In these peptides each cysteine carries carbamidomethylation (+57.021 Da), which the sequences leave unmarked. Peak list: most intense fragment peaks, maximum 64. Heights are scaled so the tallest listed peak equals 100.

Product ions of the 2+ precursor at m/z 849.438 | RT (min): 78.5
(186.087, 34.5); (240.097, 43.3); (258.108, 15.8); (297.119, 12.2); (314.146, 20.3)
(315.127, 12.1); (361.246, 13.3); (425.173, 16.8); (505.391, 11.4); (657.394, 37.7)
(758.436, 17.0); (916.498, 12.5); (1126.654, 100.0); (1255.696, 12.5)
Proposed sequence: EQGQEPISATPAQLTK
Assignment confidence: confident
Elemental formula: C72H120N20O27; Calculated mass: 1696.8632 Da; Explained intensity: 97%; Neutral mass: 1696.861 Da; Order not fixed by the main ion series: E1-Q2, P6-I7, S8-A9, P11-Q13, L14-K16
Fragment ions:
1126.654 y11
240.097 b2-H2O
657.394 y6
186.087 int(QG)
314.146 int(QGQ)
758.436 y7
425.173 b4-H2O
258.108 b2
361.246 y3
916.498 y9
1255.696 y12
297.119 b3-H2O
315.127 b3

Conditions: Sample source (organism): Caenorhabditis elegans. The study asks how C. elegans encodes a learned salt concentration, and seeks neuronal targets of the kinase PKC-1. Neuron-specific proteins were biotinylated by pan-neuronal TurboID and enriched with streptavidin. Total and phosphopeptide profiles were then compared between pkc-1 loss-of-function mutants and worms expressing gain-of-function pkc-1 pan-neuronally, in triplicate. The sample: material: whole animals, neuronal proteins labelled by TurboID; genotype: pan-neuronal pkc-1(A160E) gain of function; pan-neuronal TurboID; time: young adult; extract: streptavidin-enriched proteins, total peptides. Proteins were subjected to digestion with trypsin. MS instrument: Q Exactive HF | fragmentation: HCD.